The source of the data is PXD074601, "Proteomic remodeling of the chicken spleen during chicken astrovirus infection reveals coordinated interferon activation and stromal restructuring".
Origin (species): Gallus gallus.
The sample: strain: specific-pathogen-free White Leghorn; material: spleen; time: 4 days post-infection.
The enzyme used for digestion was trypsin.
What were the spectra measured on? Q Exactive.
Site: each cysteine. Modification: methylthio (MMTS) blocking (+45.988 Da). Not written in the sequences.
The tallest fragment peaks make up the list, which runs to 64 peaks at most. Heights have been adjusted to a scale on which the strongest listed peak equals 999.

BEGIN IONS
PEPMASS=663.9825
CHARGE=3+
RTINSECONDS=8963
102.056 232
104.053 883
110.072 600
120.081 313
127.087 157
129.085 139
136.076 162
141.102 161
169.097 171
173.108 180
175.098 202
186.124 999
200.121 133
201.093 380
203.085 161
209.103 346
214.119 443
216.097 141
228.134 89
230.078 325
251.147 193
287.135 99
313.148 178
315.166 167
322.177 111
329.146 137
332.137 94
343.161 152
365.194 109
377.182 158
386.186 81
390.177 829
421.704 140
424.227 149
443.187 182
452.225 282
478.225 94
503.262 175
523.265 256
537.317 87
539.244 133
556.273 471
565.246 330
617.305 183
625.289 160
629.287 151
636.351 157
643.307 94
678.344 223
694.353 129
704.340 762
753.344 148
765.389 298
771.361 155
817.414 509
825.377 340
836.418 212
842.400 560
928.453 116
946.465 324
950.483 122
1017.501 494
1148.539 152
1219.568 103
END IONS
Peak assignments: 390.18 = y3; 503.26 = y4; 617.31 = y5; 704.34 = y6; 817.41 = y7; 946.47 = y8; 1017.50 = y9; 1148.54 = y10; 214.12 = b2; 329.15 = b3; 443.19 = b4; 556.27 = b5; 643.31 = b6; 771.36 = b7; 842.40 = b8; 928.45 = y8-H2O; 539.24 = b5-NH3; 625.29 = b6-H2O; 825.38 = b8-NH3; 186.12 = a2; 203.09 = internal AM; 209.10 = internal HA; 216.10 = internal SQ; 228.13 = internal NL; 230.08 = internal DN; 287.14 = internal SQA; 315.17 = internal NLS; 343.16 = internal DNL; 365.19 = internal NLH; 452.23 = internal SNLH; 102.06 = Imm-E; 104.05 = Imm-M; 110.07 = Imm-H; 136.08 = Imm-Y
Likeliest peptide: NVDNLSQAMAELSNLHAY [high]
PTMs: none; Mass error: -0.3 ppm; Backbone bonds with an ion: 14 of 17; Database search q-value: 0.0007; Protein match: Hemoglobin subunit alpha-D (HBAD, P02001); Position in protein: 72-89; Termini: one end was not made by the enzyme; Residues whose order the peaks leave open: N1-V2, H16-Y18